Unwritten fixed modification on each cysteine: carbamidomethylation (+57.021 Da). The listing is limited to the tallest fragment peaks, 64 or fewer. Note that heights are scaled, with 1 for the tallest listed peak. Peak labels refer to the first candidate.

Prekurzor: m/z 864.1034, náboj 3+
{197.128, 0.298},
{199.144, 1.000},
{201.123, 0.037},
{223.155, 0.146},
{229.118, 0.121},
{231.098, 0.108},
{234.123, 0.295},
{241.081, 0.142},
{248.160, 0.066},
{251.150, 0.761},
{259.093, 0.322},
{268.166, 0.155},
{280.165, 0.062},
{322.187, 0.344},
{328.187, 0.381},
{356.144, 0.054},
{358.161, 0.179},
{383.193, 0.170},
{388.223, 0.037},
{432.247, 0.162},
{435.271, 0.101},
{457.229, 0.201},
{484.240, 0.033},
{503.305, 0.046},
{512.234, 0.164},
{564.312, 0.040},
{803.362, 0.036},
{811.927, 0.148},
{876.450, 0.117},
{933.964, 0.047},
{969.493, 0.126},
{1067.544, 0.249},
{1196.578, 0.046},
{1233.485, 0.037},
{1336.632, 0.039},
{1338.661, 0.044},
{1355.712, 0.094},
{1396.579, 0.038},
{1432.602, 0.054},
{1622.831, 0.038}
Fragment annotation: 503.305 (y4+), 811.927 (y15++), 876.450 (y16++ +E), 933.964 (y17++ +D), 1067.544 (y20++ +PVA), 1196.578 (y22++ +EE), 199.144 (b2+ +VV), 328.187 (b3+ +E), 457.229 (b4+ +E), 1338.661 (y12-NH3+), 268.166 (internal PVA), 356.144 (internal EEP), 358.161 (internal VEE), 383.193 (internal PVAD), 512.234 (internal PVADE)
Shortlist:
* VVEEPVADEPVAPAVETPEETRAR - 90%
Monoisotopic mass: 2589.2922 Da | Mass error: -1.5 ppm | Explained intensity: 46% | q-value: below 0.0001 | Neutral mass: 2589.288 Da | Order not shown by the fragments: P5-A7, P10-E20, T21-R24

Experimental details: The sample was sourced from Microbacterium sp. Recorded for this sample: strain: HG3. enzyme=trypsin. These spectra were measured on Q Exactive HF.